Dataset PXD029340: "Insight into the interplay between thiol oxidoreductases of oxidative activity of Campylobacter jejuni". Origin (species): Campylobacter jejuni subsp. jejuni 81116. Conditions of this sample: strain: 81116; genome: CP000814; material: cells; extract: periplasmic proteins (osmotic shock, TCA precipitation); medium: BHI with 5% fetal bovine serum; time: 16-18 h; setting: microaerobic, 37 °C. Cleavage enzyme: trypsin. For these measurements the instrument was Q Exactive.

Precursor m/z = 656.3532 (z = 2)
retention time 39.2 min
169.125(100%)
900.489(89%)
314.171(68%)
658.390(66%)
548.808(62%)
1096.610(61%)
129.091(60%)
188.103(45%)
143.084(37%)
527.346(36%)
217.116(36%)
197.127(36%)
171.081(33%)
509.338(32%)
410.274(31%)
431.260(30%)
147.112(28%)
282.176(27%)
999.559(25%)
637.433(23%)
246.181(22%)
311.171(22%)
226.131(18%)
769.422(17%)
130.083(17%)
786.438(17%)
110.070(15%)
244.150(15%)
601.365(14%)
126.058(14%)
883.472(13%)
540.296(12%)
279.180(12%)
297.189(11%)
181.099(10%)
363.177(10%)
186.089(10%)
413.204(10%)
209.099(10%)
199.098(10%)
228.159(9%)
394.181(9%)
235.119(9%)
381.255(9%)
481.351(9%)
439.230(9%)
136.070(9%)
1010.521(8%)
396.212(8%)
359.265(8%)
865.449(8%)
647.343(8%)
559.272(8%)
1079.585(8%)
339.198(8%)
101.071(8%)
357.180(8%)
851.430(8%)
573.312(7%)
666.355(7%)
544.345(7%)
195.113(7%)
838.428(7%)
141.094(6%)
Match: NTPVNQGGIGQVK
ID confidence: confident
Other contenders: none
Elemental formula: C55H94N18O19 | Calculated monoisotopic mass: 1310.6943 Da | Error: -1.8 ppm | Share of listed intensity explained: 39% | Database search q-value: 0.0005 | Observed mass: 1310.692 Da | Stretches of unproven order: N1-T2, G10-Q11
Peak labels:
101.071	immonium Q
147.112	y1
188.103	a2
246.181	y2
311.171	internal-PVN
431.260	y4
439.230	internal-PVNQ
540.296	y11-NH3++
544.345	y5
548.808	y11++
601.365	y6
647.343	parent-H2O++
658.390	y7
769.422	y8-NH3
786.438	y8
900.489	y9
999.559	y10
1079.585	y11-NH3
1096.610	y11